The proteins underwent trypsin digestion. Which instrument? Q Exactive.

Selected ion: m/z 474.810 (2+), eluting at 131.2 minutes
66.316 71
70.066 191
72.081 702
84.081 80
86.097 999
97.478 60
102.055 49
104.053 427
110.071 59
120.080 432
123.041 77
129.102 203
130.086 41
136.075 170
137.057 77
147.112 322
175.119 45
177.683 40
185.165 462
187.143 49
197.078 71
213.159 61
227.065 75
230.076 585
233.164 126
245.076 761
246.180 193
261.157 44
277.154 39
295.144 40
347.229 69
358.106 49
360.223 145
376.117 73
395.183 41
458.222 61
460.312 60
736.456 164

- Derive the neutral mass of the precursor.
  Result 947.605 Da; calc: (m/z − 1.00728) × 2.

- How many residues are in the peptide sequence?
  It contains 8 residues.

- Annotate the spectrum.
  147.112 (y1) | 347.229 (y3) | 460.312 (y4) | 736.456 (y6) | 213.159 (b2) | 129.102 (y1-H2O) | 130.086 (y1-NH3) | 360.223 (y6-NH3++) | 185.165 (a2) | 277.154 (LY internal) | 72.081 (immonium V) | 84.081 (immonium K-NH3) | 86.097 (immonium L/I) | 136.075 (immonium Y)

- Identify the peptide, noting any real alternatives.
  VLYILSLK (0.95)

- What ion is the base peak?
  The peak at m/z 86.097 comes from immonium L/I, that is, the immonium ion of leucine or isoleucine.

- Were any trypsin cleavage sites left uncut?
  No site was missed.

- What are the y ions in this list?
  y1, y3, y4 and y6.

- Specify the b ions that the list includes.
  b2.